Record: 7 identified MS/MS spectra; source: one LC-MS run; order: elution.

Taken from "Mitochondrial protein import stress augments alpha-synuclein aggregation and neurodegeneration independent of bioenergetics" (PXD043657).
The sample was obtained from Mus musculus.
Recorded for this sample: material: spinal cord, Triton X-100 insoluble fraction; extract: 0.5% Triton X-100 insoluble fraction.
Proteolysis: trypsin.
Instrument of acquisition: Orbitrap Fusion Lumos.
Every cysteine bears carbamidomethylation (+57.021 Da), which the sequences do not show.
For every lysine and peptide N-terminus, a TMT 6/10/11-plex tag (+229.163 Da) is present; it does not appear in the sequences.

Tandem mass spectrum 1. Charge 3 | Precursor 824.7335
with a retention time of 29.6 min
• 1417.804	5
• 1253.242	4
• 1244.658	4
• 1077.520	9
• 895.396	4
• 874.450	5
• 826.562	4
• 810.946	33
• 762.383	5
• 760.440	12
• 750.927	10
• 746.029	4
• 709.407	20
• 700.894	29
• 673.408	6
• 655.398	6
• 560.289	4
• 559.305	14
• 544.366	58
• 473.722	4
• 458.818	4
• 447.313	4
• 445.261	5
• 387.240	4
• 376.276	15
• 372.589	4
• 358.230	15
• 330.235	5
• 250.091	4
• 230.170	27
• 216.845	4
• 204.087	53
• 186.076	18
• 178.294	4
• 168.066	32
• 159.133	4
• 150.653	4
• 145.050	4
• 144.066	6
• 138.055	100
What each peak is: 138.055: oxonium HexNAc fragment, 544.366: y3, 204.087: oxonium HexNAc, 810.946: Y1^2, 168.066: oxonium HexNAc-2H2O, 230.170: cleaved tag, 709.407: Y0^2, 186.076: oxonium HexNAc-H2O, 358.230: b1, 376.276: y1, 559.305: b3, 760.440: y5, 673.408: y4, 655.398: y4-H2O, 144.066: oxonium HexNAc fragment, 1417.804: Y0, 874.450: b6, 445.261: b2, 330.235: a1, 447.313: y2
Best candidate: QSN(HexNAc2Hex4)VSEPAK (prob. 0.90)
Intensity explained: 79% | Protein: Apolipoprotein D (Apod, P51910) | Order not fixed by the main ion series: none

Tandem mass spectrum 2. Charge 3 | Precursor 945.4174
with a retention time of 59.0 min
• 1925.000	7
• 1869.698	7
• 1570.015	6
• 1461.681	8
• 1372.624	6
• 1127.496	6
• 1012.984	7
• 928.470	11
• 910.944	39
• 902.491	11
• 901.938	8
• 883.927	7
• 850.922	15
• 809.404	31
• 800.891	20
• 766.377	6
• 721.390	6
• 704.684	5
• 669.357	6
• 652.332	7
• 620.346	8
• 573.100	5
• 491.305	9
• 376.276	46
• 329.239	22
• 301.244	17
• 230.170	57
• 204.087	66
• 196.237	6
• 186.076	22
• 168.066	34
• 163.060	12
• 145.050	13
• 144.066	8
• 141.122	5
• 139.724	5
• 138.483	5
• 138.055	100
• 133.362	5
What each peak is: 138.055: oxonium HexNAc fragment, 204.087: oxonium HexNAc, 230.170: cleaved tag, 376.276: y1, 910.944: Y1^2, 168.066: oxonium HexNAc-2H2O, 809.404: Y0^2, 186.076: oxonium HexNAc-H2O, 329.239: b1, 301.244: a1, 491.305: y2, 144.066: oxonium HexNAc fragment, 620.346: y3, 652.332: b3, 766.377: b4, 721.390: y4
Best candidate: VYCN(HexNAc2Hex5)MTEDK (prob. 0.90)
Intensity explained: 72% | Protein: Contactin-associated protein-like 2 (Cntnap2, Q9CPW0) | Order not fixed by the main ion series: Y2-C3

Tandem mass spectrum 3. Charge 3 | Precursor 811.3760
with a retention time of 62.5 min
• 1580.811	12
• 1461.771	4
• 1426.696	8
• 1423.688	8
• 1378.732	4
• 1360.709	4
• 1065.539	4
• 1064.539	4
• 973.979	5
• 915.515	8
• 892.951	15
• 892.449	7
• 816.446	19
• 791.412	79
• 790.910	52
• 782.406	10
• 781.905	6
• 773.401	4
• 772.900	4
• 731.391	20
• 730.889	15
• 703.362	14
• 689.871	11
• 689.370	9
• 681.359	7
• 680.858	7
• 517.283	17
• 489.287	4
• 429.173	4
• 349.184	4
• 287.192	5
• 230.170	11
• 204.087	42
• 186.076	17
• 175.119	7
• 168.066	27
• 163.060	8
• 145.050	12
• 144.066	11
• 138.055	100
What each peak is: 138.055: oxonium HexNAc fragment, 791.412: Y1^2 isotope, 790.910: Y1^2, 204.087: oxonium HexNAc, 168.066: oxonium HexNAc-2H2O, 816.446: b5, 186.076: oxonium HexNAc-H2O, 517.283: b3, 703.362: b4, 1580.811: Y1, 230.170: cleaved tag, 689.871: Y0^2 isotope, 144.066: oxonium HexNAc fragment, 689.370: Y0^2, 915.515: b6, 175.119: y1, 892.449: Y2^2, 287.192: b1, 349.184: y3, 489.287: a3
Best candidate: GTEWLVN(HexNAc2Hex4)SSR (prob. 0.90)
Intensity explained: 75% | Protein: Contactin-1 (Cntn1, P12960) | Order not fixed by the main ion series: T2-E3

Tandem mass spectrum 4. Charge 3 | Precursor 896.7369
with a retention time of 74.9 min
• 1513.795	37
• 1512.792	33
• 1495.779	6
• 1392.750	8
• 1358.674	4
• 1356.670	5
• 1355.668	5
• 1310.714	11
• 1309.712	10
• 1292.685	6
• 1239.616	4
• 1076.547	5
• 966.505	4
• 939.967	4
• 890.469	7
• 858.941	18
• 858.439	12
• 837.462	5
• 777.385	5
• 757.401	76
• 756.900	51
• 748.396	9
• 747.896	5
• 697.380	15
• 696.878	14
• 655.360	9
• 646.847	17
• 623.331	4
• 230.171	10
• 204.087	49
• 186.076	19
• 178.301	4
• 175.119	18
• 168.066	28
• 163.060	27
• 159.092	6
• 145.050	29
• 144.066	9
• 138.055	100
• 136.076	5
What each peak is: 138.055: oxonium HexNAc fragment, 757.401: Y1^2 isotope, 756.900: Y1^2, 204.087: oxonium HexNAc, 1513.795: Y1 isotope, 1512.792: Y1, 168.066: oxonium HexNAc-2H2O, 186.076: oxonium HexNAc-H2O, 858.941: Y2^2 isotope, 175.119: y1, 858.439: Y2^2, 1310.714: Y0 isotope, 230.171: cleaved tag, 1309.712: Y0, 144.066: oxonium HexNAc fragment, 655.360: Y0^2, 159.092: immonium W, 136.076: immonium Y, 837.462: y6, 966.505: y7, 623.331: y4
Best candidate: N(HexNAc2Hex6)ETIWYVR (prob. 0.90)
Intensity explained: 74% | Protein: V-type proton ATPase subunit e 2 (Atp6v0e2, Q91XE7) | Order not fixed by the main ion series: T3-I4, W5-V7

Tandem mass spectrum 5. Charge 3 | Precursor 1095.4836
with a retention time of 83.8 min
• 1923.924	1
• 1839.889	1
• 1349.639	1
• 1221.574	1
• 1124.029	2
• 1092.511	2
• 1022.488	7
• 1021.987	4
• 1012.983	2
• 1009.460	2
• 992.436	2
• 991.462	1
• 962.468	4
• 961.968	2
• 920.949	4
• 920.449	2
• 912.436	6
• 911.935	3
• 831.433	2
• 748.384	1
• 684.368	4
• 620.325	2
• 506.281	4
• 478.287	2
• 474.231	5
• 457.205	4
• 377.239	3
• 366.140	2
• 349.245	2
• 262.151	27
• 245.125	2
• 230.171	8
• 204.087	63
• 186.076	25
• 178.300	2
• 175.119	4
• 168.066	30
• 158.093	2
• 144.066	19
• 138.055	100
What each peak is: 138.055: oxonium HexNAc fragment, 204.087: oxonium HexNAc, 168.066: oxonium HexNAc-2H2O, 262.151: y2, 186.076: oxonium HexNAc-H2O, 144.066: oxonium HexNAc fragment, 230.171: cleaved tag, 1022.488: Y1^2 isotope, 474.231: y4, 684.368: y6, 506.281: b2, 175.119: y1, 457.205: y4-NH3, 1021.987: Y1^2, 920.949: Y0^2 isotope, 377.239: b1, 349.245: a1, 920.449: Y0^2, 478.287: a2, 831.433: y7, 1092.511: y9, 1009.460: b6, 158.093: y1-NH3, 245.125: y2-NH3, 620.325: b3, 366.140: oxonium HexHexNAc, 992.436: b6-NH3, 991.462: y8, 748.384: b4, 1839.889: Y0, 1349.639: b9-NH3
Best candidate: FENQTCFPLPDSR plus an N-glycan near 1445 Da; its composition is open (prob. 0.90)

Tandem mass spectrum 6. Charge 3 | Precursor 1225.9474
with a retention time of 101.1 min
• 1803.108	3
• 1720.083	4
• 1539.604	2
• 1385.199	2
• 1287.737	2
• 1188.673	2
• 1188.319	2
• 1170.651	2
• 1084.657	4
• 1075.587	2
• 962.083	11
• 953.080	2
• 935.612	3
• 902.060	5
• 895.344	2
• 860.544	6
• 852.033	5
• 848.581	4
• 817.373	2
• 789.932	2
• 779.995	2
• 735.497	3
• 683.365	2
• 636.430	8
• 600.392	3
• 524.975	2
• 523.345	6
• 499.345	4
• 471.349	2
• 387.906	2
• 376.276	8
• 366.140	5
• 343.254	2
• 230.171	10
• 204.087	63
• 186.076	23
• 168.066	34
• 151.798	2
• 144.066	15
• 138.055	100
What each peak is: 138.055: oxonium HexNAc fragment, 204.087: oxonium HexNAc, 168.066: oxonium HexNAc-2H2O, 186.076: oxonium HexNAc-H2O, 144.066: oxonium HexNAc fragment, 962.083: Y1^2, 230.171: cleaved tag, 376.276: y1, 636.430: y3, 523.345: y2, 860.544: Y0^2, 366.140: oxonium HexHexNAc, 499.345: b3, 1720.083: Y0, 848.581: y5, 1084.657: b9, 600.392: b4, 735.497: y4, 935.612: y6, 343.254: b1, 471.349: a3
Best candidate: LGVTNASLVLFK plus an N-glycan near 1956 Da; its composition is open (prob. 0.90)

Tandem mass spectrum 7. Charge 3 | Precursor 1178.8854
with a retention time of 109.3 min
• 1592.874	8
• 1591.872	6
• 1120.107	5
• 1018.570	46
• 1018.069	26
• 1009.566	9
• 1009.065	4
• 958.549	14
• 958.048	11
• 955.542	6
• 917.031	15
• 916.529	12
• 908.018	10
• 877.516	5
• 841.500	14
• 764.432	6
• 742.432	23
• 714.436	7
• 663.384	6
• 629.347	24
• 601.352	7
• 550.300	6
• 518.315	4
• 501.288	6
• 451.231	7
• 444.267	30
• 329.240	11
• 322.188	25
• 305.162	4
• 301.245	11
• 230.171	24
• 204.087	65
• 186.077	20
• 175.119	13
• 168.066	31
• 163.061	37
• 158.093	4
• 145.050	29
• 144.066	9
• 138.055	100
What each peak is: 138.055: oxonium HexNAc fragment, 204.087: oxonium HexNAc, 1018.570: Y1^2 isotope, 168.066: oxonium HexNAc-2H2O, 444.267: b2, 1018.069: Y1^2, 322.188: y2, 230.171: cleaved tag, 629.347: b4, 742.432: b5, 186.077: oxonium HexNAc-H2O, 917.031: Y0^2 isotope, 841.500: b6, 175.119: y1, 916.529: Y0^2, 329.240: b1, 301.245: a1, 144.066: oxonium HexNAc fragment, 601.352: a4, 451.231: y3, 714.436: a5, 955.542: b7, 764.432: y6, 501.288: b3, 550.300: y4, 663.384: y5, 877.516: y7, 305.162: y2-NH3, 158.093: y1-NH3
Best candidate: VDGQLVN(HexNAc2Hex8)LTLVEFR (prob. 0.90)
Intensity explained: 81% | Protein: Contactin-associated protein 1 (Cntnap1, O54991) | Order not fixed by the main ion series: none